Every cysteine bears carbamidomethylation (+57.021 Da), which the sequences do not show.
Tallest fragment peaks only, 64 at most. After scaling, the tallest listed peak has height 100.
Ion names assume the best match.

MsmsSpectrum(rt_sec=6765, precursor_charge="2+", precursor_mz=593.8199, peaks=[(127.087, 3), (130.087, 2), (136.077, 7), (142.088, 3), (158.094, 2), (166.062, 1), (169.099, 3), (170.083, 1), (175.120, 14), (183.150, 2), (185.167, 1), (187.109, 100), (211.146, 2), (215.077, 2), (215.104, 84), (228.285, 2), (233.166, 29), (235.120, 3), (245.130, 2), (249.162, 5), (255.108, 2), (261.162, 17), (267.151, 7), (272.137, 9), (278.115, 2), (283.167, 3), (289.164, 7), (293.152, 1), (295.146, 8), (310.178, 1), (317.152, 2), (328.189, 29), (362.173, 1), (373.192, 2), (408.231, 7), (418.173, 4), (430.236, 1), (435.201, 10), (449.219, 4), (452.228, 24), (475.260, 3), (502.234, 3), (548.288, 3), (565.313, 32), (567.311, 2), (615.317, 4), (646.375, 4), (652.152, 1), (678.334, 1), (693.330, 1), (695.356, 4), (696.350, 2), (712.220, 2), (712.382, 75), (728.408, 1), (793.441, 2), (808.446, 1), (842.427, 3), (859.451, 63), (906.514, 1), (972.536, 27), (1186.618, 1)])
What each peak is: y1 +R at 175.120, y2 +N at 289.164, y3 +Y at 452.228, y4 +I at 565.313, y5 +F at 712.382, y6 +F at 859.451, y7 +L at 972.536, b2 +DV at 215.104, b3 +L at 328.189, b4 +F at 475.260, y1-NH3 at 158.094, y2-NH3 at 272.137, y3-NH3 at 435.201, y4-NH3 at 548.288, y5-NH3 at 695.356, y6-NH3 at 842.427, b3-H2O at 310.178, a2 at 187.109, LF-CO internal at 233.166, LF internal at 261.162, FF-CO internal at 267.151, YN internal at 278.115, FF internal at 295.146, LFF internal at 408.231, imm. Y at 136.077
Candidate sequences:
- DVLFFIYNR (prob. 0.99)
Mods: none
Chemical formula: C58H83N13O14
Precursor mass error: +5.9 ppm
Bonds covered: 7 of 8
Measured neutral mass: 1185.625 Da
Stretches of unproven order: D1-V2

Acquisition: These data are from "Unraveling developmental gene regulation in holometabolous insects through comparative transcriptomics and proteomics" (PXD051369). Source organism: Bombyx mori. Sample details: material: whole animal; time: egg, freshly laid (white); stage: egg. For digestion, trypsin was used. Instrument used: Orbitrap Exploris 480. Fragmentation used: HCD.